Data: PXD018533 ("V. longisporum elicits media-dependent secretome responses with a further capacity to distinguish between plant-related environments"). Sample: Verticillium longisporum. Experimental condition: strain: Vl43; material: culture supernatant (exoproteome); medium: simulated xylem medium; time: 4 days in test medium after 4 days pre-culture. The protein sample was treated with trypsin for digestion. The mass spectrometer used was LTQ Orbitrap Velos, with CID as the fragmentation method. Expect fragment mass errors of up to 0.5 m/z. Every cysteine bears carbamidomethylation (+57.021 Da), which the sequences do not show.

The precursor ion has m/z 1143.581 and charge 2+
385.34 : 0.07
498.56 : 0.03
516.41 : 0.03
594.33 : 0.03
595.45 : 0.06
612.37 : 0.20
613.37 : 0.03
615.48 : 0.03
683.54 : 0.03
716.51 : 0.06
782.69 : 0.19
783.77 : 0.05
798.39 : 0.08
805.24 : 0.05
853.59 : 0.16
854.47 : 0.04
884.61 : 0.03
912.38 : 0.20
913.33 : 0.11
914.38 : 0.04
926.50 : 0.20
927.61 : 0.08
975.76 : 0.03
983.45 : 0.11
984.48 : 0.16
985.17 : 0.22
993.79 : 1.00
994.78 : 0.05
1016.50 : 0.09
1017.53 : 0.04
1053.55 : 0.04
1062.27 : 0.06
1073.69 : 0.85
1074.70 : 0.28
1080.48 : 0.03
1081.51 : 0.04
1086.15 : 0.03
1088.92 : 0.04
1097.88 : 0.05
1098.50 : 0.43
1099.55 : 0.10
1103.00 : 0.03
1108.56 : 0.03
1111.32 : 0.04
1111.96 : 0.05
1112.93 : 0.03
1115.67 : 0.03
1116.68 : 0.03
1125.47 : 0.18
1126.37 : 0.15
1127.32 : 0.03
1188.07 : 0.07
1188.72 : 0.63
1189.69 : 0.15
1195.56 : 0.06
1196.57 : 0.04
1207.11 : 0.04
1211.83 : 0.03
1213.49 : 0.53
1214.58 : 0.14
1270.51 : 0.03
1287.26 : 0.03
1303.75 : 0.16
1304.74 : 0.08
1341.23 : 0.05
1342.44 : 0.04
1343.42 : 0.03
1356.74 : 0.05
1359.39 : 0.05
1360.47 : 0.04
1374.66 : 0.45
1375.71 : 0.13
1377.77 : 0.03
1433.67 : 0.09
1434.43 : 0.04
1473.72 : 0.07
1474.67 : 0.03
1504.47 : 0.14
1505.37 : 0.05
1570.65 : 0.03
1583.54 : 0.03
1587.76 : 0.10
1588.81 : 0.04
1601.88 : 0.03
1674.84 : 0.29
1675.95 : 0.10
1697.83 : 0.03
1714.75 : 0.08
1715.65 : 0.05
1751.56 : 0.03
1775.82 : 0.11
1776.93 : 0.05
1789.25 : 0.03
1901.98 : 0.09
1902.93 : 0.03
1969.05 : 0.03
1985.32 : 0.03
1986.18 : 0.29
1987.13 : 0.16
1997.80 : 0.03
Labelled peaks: y3 +IPR (385.34) | y4 +I (498.56) | y7 +GLN (782.69) | y8 +A (853.59) | y9 +Y (1016.50) | y10 +G (1073.69) | y11 +N[+0.9840] (1188.72) | y12 +D (1303.75) | y13 +A (1374.66) | y14 +V (1473.72) | y15 +N (1587.76) | y17 +TS (1775.82) | y19 +PL (1986.18) | y19²⁺ (993.79) | y20²⁺ +H (1062.27) | b8 (912.38) | b9 +A (983.45) | b10 +D (1098.50) | b11 +N[+0.9840] (1213.49) | b12 +G (1270.51) | b13 +Y (1433.67) | b14 +A (1504.47) | b18 (1901.98) | y13-H2O (1356.74) | y19-NH3 (1969.05) | b10-H2O (1080.48) | b10-NH3 (1081.51) | b11-H2O (1195.56) | a8 (884.61) | b5 or y5 (612.37) | y16 or b16 (1674.84) | y7+i (783.77) | y8+i (854.47) | b8+i (913.33) | y9+i (1017.53) | y10+i (1074.70) | b10+i (1099.55) | y11+i (1189.69) | b11+i (1214.58) | y12+i (1304.74) | y13+i (1375.71) | y14+i (1474.67) | b14+i (1505.37) | y15+i (1588.81) | y17+i (1776.93) | b18+i (1902.93) | y19+i (1987.13)
Top candidate: YHPLTSNVADN[+0.9840]GYAGLNIIPR
How sure: confident
Alternative assignments: none
Modified residues: deamidation on N11; Chemical formula: C102H156N28O32; Calculated monoisotopic mass: 2285.1440 Da; Share of listed intensity explained: 74%; Cleavages seen: 14 of 20